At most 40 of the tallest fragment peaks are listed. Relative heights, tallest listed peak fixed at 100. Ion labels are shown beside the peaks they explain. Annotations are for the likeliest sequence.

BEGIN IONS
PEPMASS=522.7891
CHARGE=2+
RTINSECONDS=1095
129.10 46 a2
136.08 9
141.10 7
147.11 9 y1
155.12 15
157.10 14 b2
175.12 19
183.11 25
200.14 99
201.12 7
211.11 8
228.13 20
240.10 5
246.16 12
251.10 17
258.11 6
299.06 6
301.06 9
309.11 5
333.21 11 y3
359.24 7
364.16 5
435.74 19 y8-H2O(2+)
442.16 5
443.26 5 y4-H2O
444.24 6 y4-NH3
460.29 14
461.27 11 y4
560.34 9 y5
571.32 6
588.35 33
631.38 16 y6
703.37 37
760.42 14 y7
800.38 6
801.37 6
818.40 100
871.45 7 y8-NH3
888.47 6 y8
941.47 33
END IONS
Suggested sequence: GVQEAVQSVK 0.99
Modifications: none; Theoretical neutral mass: 1043.5611 Da; Bond coverage: 7 of 9; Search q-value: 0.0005; Stretches of unproven order: G1-V2, S8-V9

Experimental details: The proteins underwent trypsin digestion. Spectra from Q Exactive, fragmentation method HCD.